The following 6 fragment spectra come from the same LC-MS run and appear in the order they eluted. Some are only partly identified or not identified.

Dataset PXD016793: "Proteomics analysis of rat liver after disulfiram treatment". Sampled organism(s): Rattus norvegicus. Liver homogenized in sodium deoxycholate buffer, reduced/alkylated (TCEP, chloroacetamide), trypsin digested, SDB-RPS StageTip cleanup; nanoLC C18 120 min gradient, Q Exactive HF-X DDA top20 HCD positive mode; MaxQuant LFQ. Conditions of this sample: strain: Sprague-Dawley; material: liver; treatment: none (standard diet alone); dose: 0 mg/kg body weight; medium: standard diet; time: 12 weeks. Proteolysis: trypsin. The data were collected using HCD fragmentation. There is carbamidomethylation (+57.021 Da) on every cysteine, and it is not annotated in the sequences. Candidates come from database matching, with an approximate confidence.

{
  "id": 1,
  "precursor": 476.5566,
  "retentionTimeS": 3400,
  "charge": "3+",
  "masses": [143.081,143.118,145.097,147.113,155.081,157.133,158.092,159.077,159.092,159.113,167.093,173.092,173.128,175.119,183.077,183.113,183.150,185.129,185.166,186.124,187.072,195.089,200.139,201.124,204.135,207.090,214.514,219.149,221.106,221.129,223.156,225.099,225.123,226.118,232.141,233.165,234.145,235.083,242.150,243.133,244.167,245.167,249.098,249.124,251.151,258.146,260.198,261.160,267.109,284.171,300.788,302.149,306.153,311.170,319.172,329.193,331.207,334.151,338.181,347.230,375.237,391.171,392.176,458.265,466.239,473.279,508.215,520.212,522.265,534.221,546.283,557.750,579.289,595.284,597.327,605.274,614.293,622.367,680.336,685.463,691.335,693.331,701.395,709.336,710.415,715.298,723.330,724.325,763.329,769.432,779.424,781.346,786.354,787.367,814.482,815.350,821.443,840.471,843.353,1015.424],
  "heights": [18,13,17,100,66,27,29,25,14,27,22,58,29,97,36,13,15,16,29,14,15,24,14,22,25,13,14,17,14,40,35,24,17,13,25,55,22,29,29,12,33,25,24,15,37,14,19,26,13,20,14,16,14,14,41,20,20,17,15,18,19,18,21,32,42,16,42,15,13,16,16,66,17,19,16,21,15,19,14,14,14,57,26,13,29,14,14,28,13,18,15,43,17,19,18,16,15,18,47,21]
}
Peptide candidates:
1) EALVD(-h2o)HGEEFSGR 0.85
Formula: C61H90N18O22 | Calculated mass: 1426.6477 Da | Cleavages seen: 10 of 12 | Protein: Cytochrome P450 2C13, male-specific (Cyp2c13, P20814) | Residues: 85-97
Peak assignments: 158.092 y1-NH3, 173.092 a2, 175.119 y1, 183.077 b2-H2O, 232.141 y2, 302.149 y3-NH3, 319.172 y3, 334.151 internal VD(-h2o)H, 391.171 internal VD(-h2o)HG, 466.239 y4, 508.215 y9^2, 557.750 y10^2, 595.284 y5, 614.293 y11^2, 724.325 y6, 763.329 y7-H2O, 781.346 y7, 1015.424 y9

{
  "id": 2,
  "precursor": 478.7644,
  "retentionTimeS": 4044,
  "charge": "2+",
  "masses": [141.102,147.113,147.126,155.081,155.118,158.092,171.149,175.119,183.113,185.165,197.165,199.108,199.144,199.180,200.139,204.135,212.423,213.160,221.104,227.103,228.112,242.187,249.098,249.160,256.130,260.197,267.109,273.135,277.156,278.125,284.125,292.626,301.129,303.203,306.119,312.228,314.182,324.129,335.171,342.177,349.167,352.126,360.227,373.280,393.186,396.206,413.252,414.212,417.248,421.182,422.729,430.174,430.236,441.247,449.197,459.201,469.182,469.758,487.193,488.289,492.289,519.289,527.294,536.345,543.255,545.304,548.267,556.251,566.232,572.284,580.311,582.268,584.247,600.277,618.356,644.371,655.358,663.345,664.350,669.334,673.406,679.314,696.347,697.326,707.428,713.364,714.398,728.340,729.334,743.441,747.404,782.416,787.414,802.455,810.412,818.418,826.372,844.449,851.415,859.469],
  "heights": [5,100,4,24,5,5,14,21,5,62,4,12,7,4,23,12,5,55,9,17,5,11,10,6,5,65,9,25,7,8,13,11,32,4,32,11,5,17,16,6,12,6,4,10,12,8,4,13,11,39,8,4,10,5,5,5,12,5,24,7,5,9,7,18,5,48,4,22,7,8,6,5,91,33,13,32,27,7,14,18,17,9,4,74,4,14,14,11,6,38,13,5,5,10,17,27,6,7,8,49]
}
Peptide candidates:
1) PGEHYIIK 0.99
Formula: C45H69N11O12 | Calculated mass: 955.5127 Da | Cleavages seen: 7 of 7 | Protein: Arginase-1 (Arg1, P07824) | Residues: 184-191 | Cleavage: one end was not made by the enzyme
Peak assignments: 147.113 y1, 155.081 b2, 242.187 y2-H2O, 256.130 a3, 260.197 y2, 284.125 b3, 292.626 b5^2, 306.119 internal GEH-H2O, 324.129 internal GEH, 349.167 b6^2, 373.280 y3, 393.186 a4, 414.212 internal HYI, 421.182 b4, 430.174 internal EHY, 430.236 y7^2, 469.758 precursor-H2O^2, 487.193 internal GEHY, 527.294 internal HYII, 536.345 y4, 543.255 internal EHYI, 556.251 a5, 566.232 b5-H2O, 584.247 b5, 669.334 a6, 673.406 y5, 679.314 b6-H2O, 697.326 b6, 782.416 a7, 802.455 y6, 810.412 b7, 859.469 y7

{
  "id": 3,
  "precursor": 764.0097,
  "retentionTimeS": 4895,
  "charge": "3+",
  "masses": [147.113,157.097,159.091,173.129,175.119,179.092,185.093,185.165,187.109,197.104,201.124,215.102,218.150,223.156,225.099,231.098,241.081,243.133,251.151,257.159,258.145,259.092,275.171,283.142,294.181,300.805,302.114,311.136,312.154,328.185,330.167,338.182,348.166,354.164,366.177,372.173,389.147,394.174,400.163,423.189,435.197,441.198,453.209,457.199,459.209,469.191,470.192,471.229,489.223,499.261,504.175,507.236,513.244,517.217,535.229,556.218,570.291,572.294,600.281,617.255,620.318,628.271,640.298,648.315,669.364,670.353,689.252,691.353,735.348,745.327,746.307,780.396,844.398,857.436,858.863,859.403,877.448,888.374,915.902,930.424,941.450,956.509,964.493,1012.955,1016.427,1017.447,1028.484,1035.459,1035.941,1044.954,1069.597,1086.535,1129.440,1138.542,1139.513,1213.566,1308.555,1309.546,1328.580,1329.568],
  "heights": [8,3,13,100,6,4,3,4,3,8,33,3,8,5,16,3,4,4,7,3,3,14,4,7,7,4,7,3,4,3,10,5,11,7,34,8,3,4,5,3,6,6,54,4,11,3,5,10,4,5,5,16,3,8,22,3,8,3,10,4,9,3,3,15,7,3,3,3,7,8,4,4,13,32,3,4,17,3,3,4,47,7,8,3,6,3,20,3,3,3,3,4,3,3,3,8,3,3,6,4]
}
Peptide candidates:
1) SIEELSDWDGQSPPTM(ox)SHQK isolated at M+2 0.95
Formula: C96H146N26O37S | Calculated mass: 2287.0063 Da | Cleavages seen: 12 of 19
Peak assignments: 147.113 y1, 159.091 imm. W, 173.129 a2, 201.124 b2, 257.159 y2-H2O, 258.145 y2-NH3, 275.171 y2, 312.154 b3-H2O, 330.167 b3, 389.147 internal SDW, 441.198 b4-H2O, 459.209 b4, 471.229 y8^2, 499.261 y4, 504.175 internal SDWD, 572.294 b5, 780.396 y7-CH4SO, 844.398 y7, 858.863 y15^2, 877.448 y8-CH4SO, 941.450 y8, 1028.484 y9, 1035.941 y18-NH3^2, 1139.513 y10-NH3, 1213.566 y11, 1328.580 y12, 1329.568 b12-H2O

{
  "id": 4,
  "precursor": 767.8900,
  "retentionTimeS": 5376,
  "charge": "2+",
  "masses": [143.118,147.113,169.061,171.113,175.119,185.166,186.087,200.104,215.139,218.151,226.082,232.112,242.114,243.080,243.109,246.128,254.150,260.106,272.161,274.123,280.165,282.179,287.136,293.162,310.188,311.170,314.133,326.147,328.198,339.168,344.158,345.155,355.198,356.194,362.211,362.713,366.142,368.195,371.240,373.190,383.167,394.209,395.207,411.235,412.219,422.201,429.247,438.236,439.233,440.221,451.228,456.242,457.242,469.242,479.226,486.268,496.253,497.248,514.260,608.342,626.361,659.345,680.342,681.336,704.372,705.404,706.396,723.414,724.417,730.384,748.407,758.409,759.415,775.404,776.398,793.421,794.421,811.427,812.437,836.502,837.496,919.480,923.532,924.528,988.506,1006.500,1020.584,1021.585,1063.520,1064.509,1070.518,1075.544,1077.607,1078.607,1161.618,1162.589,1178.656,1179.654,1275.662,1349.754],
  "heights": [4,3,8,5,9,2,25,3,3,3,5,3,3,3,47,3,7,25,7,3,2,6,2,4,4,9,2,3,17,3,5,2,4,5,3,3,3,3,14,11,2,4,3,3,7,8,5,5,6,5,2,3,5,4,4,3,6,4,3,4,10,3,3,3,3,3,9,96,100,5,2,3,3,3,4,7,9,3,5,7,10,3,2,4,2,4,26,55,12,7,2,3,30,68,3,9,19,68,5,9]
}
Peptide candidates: unknown

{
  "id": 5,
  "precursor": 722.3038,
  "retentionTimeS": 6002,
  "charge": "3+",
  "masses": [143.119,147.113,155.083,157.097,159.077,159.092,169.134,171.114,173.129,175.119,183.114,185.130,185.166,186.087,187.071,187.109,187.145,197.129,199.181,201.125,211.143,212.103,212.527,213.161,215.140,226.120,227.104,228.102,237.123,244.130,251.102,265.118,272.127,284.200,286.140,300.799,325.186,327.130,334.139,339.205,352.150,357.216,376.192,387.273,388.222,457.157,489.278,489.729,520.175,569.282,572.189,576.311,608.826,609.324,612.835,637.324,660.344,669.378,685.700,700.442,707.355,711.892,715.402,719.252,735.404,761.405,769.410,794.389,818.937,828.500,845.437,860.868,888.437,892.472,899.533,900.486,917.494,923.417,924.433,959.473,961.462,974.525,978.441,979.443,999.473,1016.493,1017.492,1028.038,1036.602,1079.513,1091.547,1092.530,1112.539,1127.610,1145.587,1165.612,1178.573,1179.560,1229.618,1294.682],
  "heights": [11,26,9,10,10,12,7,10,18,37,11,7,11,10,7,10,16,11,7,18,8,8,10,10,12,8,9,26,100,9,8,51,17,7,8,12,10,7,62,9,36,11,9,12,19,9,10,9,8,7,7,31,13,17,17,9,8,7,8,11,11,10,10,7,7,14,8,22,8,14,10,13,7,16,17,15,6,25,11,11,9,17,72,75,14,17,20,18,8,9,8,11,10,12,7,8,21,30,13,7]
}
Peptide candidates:
1) N(deam)GSYDIGM(ox)ACGVESMSLSNR 0.90
Formula: C85H137N25O35S3 | Calculated mass: 2163.8871 Da | Cleavages seen: 8 of 19 | Protein: 3-ketoacyl-CoA thiolase A, peroxisomal (Acaa1a, P21775) | Residues: 149-168
Peak assignments: 175.119 y1, 376.192 y3, 489.278 y4, 520.175 b5-H2O, 576.311 y5, 707.355 y6, 794.389 y7, 923.417 y8, 1079.513 y10

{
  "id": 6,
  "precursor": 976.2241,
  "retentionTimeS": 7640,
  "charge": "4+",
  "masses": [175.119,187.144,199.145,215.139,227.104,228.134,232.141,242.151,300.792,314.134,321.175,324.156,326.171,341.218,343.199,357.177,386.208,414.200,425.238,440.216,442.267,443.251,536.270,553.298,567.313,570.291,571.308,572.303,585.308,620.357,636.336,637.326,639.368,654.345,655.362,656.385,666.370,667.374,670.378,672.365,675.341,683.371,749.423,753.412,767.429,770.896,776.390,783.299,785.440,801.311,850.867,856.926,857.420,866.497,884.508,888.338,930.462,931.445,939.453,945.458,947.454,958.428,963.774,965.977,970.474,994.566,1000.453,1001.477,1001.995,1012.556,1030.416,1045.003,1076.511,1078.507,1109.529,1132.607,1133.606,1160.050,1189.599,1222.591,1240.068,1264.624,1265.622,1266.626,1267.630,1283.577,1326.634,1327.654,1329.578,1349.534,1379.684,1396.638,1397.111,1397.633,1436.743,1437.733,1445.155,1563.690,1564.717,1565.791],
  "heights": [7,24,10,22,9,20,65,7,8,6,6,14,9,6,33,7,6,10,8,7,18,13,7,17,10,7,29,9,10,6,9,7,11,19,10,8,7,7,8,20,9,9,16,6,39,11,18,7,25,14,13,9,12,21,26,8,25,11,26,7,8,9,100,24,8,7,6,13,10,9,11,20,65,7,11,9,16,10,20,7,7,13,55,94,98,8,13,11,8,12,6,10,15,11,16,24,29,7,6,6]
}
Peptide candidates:
1) TLQVETLVQPPESCTESAAFGDTLHIHYTGSLADGR isolated at M+1 0.99
Formula: C168H262N46O59S | Calculated mass: 3899.8636 Da | Cleavages seen: 27 of 35 | Protein: peptidylprolyl isomerase (Fkbp11, A6KCA2) | Residues: 37-72
Peak assignments: 175.119 y1, 187.144 a2, 215.139 b2, 227.104 internal PE, 228.134 internal QV, 232.141 y2, 242.151 internal LQ, 314.134 internal PES, 324.156 internal PPE, 326.171 b3-NH3, 341.218 internal LQV, 343.199 b3, 357.177 internal QVE, 425.238 b4-NH3, 442.267 b4, 443.251 internal VETL, 553.298 b5-H2O, 571.308 b5, 654.345 b6-H2O, 672.365 b6, 675.341 y7, 767.429 b7-H2O, 770.896 y14^2, 776.390 y8, 785.440 b7, 856.926 y16^2, 857.420 y16^2 M+1, 866.497 b8-H2O, 884.508 b8, 930.462 y17^2, 939.453 y9, 963.774 y27^3, 965.977 y18^2, 994.566 b9-H2O, 1001.477 y19^2, 1012.556 b9, 1045.003 y20^2, 1076.511 y10, 1109.529 y21^2, 1160.050 y22^2, 1189.599 y11, 1240.068 y23^2, 1283.577 y24^2, 1326.634 y12, 1396.638 y26^2, 1445.155 y27^2